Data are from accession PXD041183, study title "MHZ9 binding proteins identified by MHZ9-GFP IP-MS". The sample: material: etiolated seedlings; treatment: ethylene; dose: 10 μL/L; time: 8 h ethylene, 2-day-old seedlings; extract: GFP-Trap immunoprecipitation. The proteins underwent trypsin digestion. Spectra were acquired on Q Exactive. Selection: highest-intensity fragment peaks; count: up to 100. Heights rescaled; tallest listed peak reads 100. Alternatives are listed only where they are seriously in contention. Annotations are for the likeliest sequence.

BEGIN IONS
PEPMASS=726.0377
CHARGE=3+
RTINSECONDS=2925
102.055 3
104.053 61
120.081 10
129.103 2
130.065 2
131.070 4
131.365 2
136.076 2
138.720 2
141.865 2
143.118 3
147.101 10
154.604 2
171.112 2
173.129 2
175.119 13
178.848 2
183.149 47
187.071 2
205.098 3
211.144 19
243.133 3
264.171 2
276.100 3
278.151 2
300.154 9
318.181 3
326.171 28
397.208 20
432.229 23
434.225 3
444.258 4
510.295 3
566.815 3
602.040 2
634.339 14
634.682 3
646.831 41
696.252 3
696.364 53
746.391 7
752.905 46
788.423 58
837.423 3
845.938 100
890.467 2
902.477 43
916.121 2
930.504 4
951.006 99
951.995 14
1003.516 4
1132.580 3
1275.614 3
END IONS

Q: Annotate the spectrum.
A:
175.119,y1 +R
444.258,y4 +PTA
566.815,y10^2
646.831,y11^2 +C[Carbamidomethyl]
696.364,y12^2 +V
752.905,y13^2 +L
788.423,y14^2 +A
845.938,y15^2 +D
902.477,y16^2 +L
951.006,y17^2 +P
634.339,y17^3
276.100,b3 +SGM
746.391,y6-NH3
1275.614,y11-NH3
837.423,y15-NH3^2
183.149,internal PL-CO
187.071,internal DA
211.144,internal PL
300.154,internal LDA
326.171,internal PLD
397.208,internal PLDA
510.295,internal PLDAL
104.053,imm(M)
136.076,imm(Y)

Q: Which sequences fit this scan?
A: SGMPLDALVC[Carbamidomethyl]NAAIYRPTAR, very strong, 99%